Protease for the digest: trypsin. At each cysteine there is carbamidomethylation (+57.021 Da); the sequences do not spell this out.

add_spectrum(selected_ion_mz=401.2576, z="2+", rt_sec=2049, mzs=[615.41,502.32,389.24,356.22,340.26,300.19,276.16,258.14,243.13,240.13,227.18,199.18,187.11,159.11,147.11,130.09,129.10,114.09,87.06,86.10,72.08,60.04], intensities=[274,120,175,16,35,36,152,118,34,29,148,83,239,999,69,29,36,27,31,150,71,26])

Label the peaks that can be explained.
* 147.11 = y1+ +K
* 276.16 = y2+ +E
* 389.24 = y3+ +I
* 502.32 = y4+ +L
* 615.41 = y5+ +L
* 187.11 = b2+ +SV
* 300.19 = b3+ +L
* 129.10 = y1-H2O+
* 130.09 = y1-NH3+
* 258.14 = y2-H2O+
* 60.04 = a1+
* 159.11 = a2+
* 199.18 = int(LL-CO)
* 227.18 = int(LL)
* 243.13 = int(IE)
* 340.26 = int(LLI)
* 356.22 = int(LIE)
* 72.08 = Imm-V
* 86.10 = Imm-L/I

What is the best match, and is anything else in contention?
SVLLIEK - confident, 99%